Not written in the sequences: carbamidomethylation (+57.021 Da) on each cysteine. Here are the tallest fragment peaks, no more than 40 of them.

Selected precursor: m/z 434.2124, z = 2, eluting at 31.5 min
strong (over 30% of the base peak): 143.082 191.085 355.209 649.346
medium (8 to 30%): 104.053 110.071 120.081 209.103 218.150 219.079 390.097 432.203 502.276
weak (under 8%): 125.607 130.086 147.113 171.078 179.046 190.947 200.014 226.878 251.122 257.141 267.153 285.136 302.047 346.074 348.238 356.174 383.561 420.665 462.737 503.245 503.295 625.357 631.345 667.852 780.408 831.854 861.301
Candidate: SMFFHAK
Certainty: confident, 98%
Precursor mass error: -0.7 ppm
Bond coverage: 5 of 6
Residues whose order the peaks leave open: S1-M2
Identified fragments:
ion	m/z
immonium M	104.053
immonium H	110.071
immonium F	120.081
y1-NH3+	130.086
y1+	147.113
a2+	191.085
int HA	209.103
y2+	218.150
b2+	219.079
int FH-CO	257.141
int FH	285.136
y3+	355.209
int FHA	356.174
int FFH	432.203
y4+	502.276
y5+	649.346

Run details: The origin of the sample is Homo sapiens. Proteolytic enzyme: trypsin. Fragmentation: HCD.